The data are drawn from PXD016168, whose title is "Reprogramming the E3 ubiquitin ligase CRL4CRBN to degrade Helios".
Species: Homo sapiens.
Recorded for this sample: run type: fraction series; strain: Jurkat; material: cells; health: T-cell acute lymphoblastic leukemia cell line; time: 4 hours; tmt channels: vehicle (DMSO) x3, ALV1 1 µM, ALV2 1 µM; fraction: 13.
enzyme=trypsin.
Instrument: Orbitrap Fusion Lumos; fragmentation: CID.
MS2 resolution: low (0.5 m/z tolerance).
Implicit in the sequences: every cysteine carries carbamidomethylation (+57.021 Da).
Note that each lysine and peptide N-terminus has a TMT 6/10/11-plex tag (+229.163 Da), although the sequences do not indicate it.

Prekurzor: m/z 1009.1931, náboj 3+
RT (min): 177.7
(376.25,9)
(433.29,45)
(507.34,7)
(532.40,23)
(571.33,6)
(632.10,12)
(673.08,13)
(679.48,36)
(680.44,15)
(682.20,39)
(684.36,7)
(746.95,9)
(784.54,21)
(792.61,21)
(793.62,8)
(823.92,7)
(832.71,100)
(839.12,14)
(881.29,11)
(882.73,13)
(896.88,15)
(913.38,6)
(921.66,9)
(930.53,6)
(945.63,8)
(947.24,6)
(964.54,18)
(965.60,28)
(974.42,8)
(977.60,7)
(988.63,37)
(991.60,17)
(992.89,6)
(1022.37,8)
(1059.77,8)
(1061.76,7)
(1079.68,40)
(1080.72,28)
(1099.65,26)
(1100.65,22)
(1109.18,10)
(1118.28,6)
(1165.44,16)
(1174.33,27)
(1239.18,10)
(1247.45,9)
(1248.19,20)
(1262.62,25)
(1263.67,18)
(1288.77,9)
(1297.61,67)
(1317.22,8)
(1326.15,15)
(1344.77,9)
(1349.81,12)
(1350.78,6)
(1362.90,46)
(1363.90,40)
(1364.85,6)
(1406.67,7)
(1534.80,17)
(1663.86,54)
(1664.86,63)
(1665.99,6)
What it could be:
- YGGPPPDSVYSGQQ(+0.98)PSVGTEIFVGK - medium
- YGGPPPDSVYSGQ(+0.98)QPSVGTEIFVGK - very low
Peak assignments for the first candidate: 376.25 (y1), 433.29 (y2), 507.34 (b3), 532.40 (y3), 632.10 (b10^2), 679.48 (y4), 680.44 (y4+i), 682.20 (y11^2), 684.36 (b5-17), 792.61 (y5), 793.62 (y5+i), 832.71 (b14^2), 839.12 (y14^2), 881.29 (b15^2), 882.73 (y15^2), 913.38 (b7), 921.66 (y6), 1061.76 (y8-18), 1079.68 (y8), 1080.72 (y8+i), 1099.65 (b9), 1100.65 (b9+i), 1174.33 (b21^2), 1262.62 (b10), 1263.67 (b10+i), 1288.77 (y23^2), 1297.61 (b23^2), 1344.77 (y11-18), 1349.81 (b11), 1350.78 (b11+i), 1362.90 (y11), 1363.90 (y11+i), 1406.67 (b12), 1534.80 (b13), 1663.86 (b14), 1664.86 (b14+i)